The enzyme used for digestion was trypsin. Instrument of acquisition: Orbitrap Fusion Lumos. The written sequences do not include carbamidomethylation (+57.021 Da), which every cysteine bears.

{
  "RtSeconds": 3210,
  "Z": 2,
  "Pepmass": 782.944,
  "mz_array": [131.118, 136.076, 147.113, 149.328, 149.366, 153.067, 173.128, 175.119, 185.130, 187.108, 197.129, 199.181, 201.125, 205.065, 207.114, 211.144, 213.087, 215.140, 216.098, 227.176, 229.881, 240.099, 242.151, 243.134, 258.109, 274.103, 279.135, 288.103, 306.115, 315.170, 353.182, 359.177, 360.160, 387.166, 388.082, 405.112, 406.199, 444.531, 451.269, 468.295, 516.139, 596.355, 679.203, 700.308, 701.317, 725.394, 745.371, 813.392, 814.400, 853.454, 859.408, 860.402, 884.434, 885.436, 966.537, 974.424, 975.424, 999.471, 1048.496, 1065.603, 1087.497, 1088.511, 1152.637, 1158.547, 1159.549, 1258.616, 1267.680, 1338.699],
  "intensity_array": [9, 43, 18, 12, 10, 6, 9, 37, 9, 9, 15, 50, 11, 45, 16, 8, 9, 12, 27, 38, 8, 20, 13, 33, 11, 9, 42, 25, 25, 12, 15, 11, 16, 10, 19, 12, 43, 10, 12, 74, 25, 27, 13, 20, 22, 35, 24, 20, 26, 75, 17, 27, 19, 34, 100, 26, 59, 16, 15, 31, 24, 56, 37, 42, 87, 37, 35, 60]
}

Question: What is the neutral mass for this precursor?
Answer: It is 1563.873 Da, since (m/z − 1.00728) × 2 gives that value.

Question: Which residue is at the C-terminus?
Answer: That is arginine (R).

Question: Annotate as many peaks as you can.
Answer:
ion	m/z
y_1	175.119
y_4	468.295
y_5	596.355
y_6	725.394
y_7	853.454
y_8	966.537
y_9	1065.603
y_10	1152.637
y_11	1267.680
y_12	1338.699
b_2	227.176
y_4-NH3	451.269
a_2	199.181
internal ADS	274.103

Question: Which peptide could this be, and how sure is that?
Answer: ILADSVLQEQPPVR
Reliability: near certain, 99%
Runners-up: n/a

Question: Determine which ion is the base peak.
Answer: The signal at m/z 966.537 is annotated y_8: the last 8 residues (LQEQPPVR), charge 1+.

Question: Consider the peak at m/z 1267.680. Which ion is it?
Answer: m/z: 1267.680 | Ion: y_11 | Description: the last 11 residues (DSVLQEQPPVR), charge 1+

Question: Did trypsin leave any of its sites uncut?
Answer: No site was missed.

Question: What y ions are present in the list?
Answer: y1, y4, y5, y6, y7, y8, y9, y10, y11 and y12.